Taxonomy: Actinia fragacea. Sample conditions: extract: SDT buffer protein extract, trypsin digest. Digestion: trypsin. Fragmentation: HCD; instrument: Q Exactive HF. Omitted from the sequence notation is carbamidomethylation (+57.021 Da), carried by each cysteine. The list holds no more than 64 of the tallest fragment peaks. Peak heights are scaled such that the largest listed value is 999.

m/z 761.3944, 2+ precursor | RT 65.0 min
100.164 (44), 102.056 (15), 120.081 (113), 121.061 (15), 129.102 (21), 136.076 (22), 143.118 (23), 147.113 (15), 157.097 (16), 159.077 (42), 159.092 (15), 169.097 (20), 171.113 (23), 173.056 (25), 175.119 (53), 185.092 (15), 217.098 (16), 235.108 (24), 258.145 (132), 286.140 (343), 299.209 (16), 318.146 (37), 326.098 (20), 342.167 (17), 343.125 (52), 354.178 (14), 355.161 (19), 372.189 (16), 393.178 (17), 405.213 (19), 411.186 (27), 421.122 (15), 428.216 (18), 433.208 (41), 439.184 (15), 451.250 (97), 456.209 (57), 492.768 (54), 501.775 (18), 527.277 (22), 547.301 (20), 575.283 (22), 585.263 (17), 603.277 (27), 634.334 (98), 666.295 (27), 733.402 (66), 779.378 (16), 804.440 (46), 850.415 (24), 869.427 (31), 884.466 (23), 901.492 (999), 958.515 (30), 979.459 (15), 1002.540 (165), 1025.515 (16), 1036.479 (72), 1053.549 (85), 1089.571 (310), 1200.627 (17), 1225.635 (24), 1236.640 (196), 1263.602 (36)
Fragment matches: y1 175.119 | y4 547.301 | y5 634.334 | y6 733.402 | y7 804.440 | y8 901.492 | y8(2+) 451.250 | y9 1002.540 | y9(2+) 501.775 | y10 1089.571 | y11 1236.640 | b2 173.056 | b3 286.140 | b4 433.208 | y8-NH3 884.466 | y9-H2O(2+) 492.768 | b6-H2O 603.277 | a3 258.145 | a4 405.213 | int. GI-CO 143.118 | int. PA 169.097 | int. GI 171.113 | int. FS-H2O 217.098 | int. FS 235.108 | immonium F 120.081
Candidate: DGIFSTPAVSCVIR, secure
Formula: C66H108N18O21S
Calculated mass: 1520.7657 Da
Precursor mass error: +5.6 ppm
Bonds covered: 10 of 13
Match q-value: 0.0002
Source protein: phosphoglucomutase (alpha-D-glucose-1,6-bisphosphate-dependent) (LOC116307973, A0A6P8J8R7)
Position in protein: 90-103